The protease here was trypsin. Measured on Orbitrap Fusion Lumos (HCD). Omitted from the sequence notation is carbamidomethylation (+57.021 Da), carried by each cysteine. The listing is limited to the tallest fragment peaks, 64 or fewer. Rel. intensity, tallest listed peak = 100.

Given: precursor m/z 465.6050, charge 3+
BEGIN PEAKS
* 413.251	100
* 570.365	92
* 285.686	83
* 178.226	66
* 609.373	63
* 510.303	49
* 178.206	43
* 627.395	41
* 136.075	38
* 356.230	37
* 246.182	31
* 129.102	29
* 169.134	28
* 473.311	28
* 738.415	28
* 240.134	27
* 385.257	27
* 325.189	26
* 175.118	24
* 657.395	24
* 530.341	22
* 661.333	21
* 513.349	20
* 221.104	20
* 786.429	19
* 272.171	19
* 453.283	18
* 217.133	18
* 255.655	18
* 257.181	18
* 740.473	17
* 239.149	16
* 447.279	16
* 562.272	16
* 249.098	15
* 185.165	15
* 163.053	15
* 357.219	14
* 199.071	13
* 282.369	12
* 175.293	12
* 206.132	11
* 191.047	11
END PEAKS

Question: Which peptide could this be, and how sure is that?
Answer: K(+114.04)AVPVESPVQKV
Assignment confidence: 0.99

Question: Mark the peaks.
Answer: 246.182: y2+, 255.655: b4++, 285.686: y5++, 325.189: int. PVQ, 356.230: y3-H2O+, 357.219: y3-NH3+, 385.257: a3+, 413.251: b3+, 453.283: int. PVQK, 473.311: y4+, 510.303: b4+, 570.365: y5+, 609.373: b5+, 657.395: y6+, 738.415: b6+, 786.429: y7+

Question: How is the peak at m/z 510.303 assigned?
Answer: The m/z 510.303 peak is b4+, meaning the first 4 residues (KAVP), charge 1+.

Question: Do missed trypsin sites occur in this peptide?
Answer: The number of missed sites is 1: after K11.